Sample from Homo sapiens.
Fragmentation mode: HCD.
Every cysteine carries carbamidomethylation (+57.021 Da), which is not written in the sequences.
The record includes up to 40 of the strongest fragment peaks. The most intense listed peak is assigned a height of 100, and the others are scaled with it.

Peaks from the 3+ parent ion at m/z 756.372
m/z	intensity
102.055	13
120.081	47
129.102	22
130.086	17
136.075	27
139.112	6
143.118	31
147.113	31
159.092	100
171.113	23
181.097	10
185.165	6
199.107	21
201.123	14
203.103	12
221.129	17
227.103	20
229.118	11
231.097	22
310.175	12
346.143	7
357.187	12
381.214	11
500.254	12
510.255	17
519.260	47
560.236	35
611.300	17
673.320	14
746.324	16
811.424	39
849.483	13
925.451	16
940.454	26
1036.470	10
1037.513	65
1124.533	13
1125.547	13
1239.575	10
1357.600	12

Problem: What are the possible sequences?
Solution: AVWPTM[+15.9949]VDINSPESLTEAYK 99%

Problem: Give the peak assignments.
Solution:
  147.113 y1
  310.175 y2
  381.214 y3
  510.255 y4
  611.300 y5
  811.424 y7
  940.454 y8
  1037.513 y9
  519.260 y9++
  1124.533 y10
  171.113 b2
  357.187 b3
  129.102 y1-H2O
  130.086 y1-NH3
  1125.547 b10-H2O
  143.118 a2
  181.097 internal-PT-H2O
  199.107 internal-PT
  201.123 internal-SL
  203.103 internal-TE-CO
  227.103 internal-PE
  229.118 internal-DI
  231.097 internal-TE
  346.143 internal-PTM[+15.9949]
  560.236 internal-PTM[+15.9949]VD
  673.320 internal-PTM[+15.9949]VDI
  102.055 imm(E)
  136.075 imm(Y)
  159.092 imm(W)

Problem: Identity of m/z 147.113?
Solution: m/z 147.113 represents y1, namely the last residue (K), charge 1+.

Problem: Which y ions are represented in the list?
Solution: y1, y2, y3, y4, y5, y7, y8, y9 and y10.